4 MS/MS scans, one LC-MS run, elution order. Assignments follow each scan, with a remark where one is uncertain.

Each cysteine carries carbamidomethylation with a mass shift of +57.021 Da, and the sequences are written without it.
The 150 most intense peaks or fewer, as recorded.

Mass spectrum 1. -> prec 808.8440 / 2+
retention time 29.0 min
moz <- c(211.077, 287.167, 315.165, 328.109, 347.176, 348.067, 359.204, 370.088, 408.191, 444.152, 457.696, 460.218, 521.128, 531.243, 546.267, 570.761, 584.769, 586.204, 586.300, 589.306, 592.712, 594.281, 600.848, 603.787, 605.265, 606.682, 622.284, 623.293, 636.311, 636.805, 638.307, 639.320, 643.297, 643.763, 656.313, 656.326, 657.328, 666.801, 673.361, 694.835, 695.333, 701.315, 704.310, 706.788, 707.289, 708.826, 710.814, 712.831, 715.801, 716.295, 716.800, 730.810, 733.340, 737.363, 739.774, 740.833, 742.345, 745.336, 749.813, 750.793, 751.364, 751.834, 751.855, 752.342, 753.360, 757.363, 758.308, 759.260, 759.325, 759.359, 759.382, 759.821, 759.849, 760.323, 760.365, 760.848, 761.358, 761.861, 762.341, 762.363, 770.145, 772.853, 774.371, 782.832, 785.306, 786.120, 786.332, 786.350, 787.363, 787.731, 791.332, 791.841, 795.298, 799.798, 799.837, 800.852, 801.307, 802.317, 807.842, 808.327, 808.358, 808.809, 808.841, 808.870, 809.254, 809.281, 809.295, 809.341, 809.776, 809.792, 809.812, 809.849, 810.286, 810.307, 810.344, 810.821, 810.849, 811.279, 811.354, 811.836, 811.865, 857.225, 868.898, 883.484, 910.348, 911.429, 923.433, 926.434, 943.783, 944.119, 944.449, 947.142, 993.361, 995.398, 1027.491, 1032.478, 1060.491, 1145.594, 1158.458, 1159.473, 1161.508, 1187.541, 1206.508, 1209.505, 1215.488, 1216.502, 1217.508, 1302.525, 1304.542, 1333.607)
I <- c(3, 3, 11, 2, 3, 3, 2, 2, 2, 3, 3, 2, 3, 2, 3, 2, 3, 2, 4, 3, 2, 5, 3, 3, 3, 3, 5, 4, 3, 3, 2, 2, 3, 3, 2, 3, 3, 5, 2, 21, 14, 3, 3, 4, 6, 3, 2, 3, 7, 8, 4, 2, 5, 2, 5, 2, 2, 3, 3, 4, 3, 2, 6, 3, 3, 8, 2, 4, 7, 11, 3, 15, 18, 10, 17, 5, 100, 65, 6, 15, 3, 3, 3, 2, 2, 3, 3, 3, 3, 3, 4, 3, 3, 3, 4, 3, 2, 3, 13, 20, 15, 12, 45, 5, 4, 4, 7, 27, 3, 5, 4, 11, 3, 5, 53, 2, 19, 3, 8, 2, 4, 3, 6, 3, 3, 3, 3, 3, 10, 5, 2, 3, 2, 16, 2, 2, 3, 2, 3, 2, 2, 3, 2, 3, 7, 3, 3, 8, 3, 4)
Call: VSGASGYS(ph)ATSTSSFK (confidence 80%); else VSGASGYSATSTSS(ph)FK (confidence 5%)
Peaks accounted for, assuming the first: 656.326 -> y(6), 757.363 -> y(7), 995.398 -> y(9), 1158.458 -> y(10), 1215.488 -> y(11), 1302.525 -> y(12), 715.801 -> y(14)++, 759.325 -> y(15)++, 315.165 -> b(4), 622.284 -> b(7), 638.307 -> y(6)-H2O, 1060.491 -> y(10)-H3PO4, 666.801 -> y(14)-H3PO4++, 706.788 -> y(14)-H2O++, 707.289 -> y(14)-NH3++, 750.793 -> y(15)-NH3++, 762.341 -> b(9)-H3PO4, 759.849 -> precursor-H3PO4++, 799.837 -> precursor-H2O++, 808.841 -> precursor++, 623.293 -> b(7) isotope, 657.328 -> y(6) isotope

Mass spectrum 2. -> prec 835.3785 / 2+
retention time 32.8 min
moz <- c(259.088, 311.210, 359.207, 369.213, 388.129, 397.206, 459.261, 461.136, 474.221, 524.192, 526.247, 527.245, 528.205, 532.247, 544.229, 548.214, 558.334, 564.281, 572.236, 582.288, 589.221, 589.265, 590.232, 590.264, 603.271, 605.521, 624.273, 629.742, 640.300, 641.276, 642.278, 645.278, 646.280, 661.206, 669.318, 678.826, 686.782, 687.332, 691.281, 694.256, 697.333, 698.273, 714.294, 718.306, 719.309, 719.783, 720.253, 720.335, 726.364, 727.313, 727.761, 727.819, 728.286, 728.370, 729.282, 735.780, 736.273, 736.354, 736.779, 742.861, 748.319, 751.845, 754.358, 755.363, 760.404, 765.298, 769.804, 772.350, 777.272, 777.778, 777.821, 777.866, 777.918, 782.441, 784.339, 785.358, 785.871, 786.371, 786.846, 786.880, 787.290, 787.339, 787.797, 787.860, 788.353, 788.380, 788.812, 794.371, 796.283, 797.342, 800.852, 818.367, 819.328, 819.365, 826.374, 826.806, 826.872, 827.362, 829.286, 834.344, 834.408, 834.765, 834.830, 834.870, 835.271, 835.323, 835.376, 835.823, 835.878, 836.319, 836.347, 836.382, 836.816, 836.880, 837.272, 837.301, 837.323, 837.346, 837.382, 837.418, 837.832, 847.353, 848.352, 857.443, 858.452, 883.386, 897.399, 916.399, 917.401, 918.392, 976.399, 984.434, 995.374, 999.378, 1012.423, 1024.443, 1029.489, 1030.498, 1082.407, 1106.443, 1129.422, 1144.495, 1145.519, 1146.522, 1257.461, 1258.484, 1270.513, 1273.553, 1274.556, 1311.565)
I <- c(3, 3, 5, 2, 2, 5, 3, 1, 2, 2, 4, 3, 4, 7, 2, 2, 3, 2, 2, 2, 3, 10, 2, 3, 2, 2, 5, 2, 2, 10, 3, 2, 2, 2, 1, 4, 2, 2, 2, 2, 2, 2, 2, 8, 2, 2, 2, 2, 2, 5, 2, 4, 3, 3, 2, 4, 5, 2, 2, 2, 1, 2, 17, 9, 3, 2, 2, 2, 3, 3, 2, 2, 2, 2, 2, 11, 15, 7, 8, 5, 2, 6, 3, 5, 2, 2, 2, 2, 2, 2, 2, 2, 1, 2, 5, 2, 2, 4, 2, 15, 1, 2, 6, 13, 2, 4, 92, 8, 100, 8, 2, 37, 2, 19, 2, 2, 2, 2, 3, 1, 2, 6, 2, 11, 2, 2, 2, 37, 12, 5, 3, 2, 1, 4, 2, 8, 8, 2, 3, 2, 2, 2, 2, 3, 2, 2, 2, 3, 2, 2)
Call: PLGEEDLPSEEDSPR (confidence 99%)
Peaks accounted for: 359.207 -> y(3), 474.221 -> y(4), 603.271 -> y(5), 916.399 -> y(8), 1029.489 -> y(9), 1144.495 -> y(10), 1273.553 -> y(11), 786.846 -> y(14)++, 397.206 -> b(4), 526.247 -> b(5), 641.276 -> b(6), 754.358 -> b(7), 1311.565 -> b(12), 714.294 -> y(6)-H2O, 736.354 -> b(7)-H2O, 369.213 -> a(4), 726.364 -> a(7), 826.374 -> precursor-H2O++, 835.376 -> precursor++, 642.278 -> b(6) isotope, 755.363 -> b(7) isotope, 826.872 -> precursor-H2O++ isotope, 835.878 -> precursor++ isotope, 836.382 -> precursor++ 2nd isotope, 836.880 -> precursor++ 3rd isotope, 917.401 -> y(8) isotope, 1030.498 -> y(9) isotope, 1274.556 -> y(11) isotope

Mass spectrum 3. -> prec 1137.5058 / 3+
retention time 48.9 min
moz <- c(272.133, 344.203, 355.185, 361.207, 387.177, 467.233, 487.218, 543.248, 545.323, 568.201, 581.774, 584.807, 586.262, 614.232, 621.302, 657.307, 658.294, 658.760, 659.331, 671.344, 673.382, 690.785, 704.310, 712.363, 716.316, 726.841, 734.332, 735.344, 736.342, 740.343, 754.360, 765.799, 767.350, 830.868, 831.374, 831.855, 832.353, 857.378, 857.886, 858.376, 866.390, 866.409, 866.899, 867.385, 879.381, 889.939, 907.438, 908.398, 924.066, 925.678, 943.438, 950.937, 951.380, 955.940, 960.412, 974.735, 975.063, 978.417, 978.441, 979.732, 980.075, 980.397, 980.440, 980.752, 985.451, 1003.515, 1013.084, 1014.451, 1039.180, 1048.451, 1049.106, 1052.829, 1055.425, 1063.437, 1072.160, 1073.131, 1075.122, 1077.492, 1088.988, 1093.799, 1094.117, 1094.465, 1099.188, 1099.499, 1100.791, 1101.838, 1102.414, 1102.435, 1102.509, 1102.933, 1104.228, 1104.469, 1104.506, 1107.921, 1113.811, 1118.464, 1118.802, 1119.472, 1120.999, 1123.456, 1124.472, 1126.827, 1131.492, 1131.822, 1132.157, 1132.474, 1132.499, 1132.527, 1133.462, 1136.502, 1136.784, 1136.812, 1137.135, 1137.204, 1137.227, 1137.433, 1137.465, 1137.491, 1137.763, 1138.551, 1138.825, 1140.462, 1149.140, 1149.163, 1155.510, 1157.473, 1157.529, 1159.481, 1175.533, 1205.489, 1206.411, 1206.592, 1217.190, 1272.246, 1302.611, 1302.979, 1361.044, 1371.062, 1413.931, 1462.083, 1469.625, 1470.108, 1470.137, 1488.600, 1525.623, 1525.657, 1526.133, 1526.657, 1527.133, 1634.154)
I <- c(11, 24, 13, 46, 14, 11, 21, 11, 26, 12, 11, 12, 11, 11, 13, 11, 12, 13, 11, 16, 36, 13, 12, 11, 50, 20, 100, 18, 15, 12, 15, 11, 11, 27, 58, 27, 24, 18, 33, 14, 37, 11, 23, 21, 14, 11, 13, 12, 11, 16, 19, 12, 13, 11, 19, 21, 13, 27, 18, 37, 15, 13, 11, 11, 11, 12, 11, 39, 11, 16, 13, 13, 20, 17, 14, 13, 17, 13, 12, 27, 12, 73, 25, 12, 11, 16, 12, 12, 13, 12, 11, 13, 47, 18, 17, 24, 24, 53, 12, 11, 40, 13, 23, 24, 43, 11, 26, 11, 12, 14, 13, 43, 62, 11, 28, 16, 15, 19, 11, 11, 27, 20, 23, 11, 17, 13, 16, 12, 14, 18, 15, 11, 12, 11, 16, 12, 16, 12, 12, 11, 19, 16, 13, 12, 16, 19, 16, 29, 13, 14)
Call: EKEPSYPM(ox)PVQETQAPES(ph)PGENSEQALQTL (confidence 85%); else EKEPSYPM(ox)PVQETQAPESPGENS(ph)EQALQTL (confidence 5%)
Peaks accounted for, assuming the first: 361.207 -> y(3), 545.323 -> y(5), 673.382 -> y(6), 1003.515 -> y(9), 1132.527 -> y(10), 387.177 -> b(3), 734.332 -> b(6), 831.374 -> b(7), 978.417 -> b(8), 1302.611 -> b(11), 716.316 -> b(12)++, 830.868 -> b(14)++, 866.390 -> b(15)++, 1525.657 -> b(27)++, 960.412 -> b(8)-H2O, 1157.529 -> b(10)-NH3, 857.378 -> b(15)-H2O++, 857.886 -> b(15)-NH3++, 1102.435 -> b(19)-H2O++, 1155.510 -> b(21)-H3PO4++, 1361.044 -> b(24)-NH3++, 1131.492 -> precursor-H2O+++, 1137.491 -> precursor+++, 614.232 -> int(PGENSE), 866.899 -> b(15)++ isotope, 1102.933 -> b(19)-H2O++ isotope, 1131.822 -> precursor-H2O+++ isotope, 1132.157 -> precursor-H2O+++ 2nd isotope, 1132.499 -> precursor-H2O+++ 3rd isotope

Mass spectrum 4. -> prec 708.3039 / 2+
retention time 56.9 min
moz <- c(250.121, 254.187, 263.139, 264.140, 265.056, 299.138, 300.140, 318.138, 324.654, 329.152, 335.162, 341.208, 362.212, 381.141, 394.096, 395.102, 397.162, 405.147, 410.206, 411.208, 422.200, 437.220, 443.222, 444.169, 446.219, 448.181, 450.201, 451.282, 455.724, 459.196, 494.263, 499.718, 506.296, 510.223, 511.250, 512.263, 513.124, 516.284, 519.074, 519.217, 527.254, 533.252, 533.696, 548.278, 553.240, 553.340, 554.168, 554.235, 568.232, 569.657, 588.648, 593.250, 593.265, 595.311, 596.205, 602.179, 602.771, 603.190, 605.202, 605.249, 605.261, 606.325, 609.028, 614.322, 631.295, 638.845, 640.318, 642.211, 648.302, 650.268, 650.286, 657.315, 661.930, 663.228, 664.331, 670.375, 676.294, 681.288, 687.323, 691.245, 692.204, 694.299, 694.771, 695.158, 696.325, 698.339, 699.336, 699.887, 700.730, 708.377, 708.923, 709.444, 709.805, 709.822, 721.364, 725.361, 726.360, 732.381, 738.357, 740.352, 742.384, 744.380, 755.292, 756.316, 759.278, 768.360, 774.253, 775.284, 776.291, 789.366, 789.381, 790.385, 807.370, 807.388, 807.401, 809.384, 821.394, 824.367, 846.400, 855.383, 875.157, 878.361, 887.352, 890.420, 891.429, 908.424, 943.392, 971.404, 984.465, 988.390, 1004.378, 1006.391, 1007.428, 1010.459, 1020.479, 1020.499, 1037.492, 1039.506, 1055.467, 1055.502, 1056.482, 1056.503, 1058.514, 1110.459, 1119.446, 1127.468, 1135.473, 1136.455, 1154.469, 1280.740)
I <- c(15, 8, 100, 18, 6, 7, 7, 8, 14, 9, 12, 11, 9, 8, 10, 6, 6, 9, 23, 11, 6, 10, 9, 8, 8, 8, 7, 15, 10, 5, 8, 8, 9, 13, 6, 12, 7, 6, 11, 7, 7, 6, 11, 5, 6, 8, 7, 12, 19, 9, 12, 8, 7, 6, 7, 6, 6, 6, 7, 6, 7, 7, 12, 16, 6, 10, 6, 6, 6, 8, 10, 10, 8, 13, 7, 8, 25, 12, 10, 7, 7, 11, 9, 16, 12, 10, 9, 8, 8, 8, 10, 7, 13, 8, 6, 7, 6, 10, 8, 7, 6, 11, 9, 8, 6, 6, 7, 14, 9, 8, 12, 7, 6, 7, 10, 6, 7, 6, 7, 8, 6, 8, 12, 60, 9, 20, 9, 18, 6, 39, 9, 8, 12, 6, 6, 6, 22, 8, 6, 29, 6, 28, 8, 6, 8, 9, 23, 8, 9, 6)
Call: S(ph)PEPEATLTFPF (confidence 90%); else SPEPEAT(ph)LTFPF (confidence 5%)
Peaks accounted for, assuming the first: 263.139 -> y(2), 410.206 -> y(3), 511.250 -> y(4), 265.056 -> b(2), 394.096 -> b(3), 691.245 -> b(6), 606.325 -> y(5)-H2O, 602.179 -> b(5)-H2O, 593.250 -> b(6)-H3PO4, 694.299 -> b(7)-H3PO4, 807.388 -> b(8)-H3PO4, 887.352 -> b(8)-H2O, 908.424 -> b(9)-H3PO4, 988.390 -> b(9)-H2O, 1055.502 -> b(10)-H3PO4, 1135.473 -> b(10)-H2O, 264.140 -> y(2) isotope, 411.208 -> y(3) isotope, 1056.503 -> b(10)-H3PO4 isotope

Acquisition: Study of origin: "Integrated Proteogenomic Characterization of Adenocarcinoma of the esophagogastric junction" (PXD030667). The sample was obtained from Homo sapiens. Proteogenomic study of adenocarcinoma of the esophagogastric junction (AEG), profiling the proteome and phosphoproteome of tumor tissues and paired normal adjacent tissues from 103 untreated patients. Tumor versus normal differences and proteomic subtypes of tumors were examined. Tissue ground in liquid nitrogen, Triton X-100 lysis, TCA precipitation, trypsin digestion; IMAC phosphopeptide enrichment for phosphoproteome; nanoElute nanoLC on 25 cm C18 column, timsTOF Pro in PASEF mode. The sample was digested using trypsin.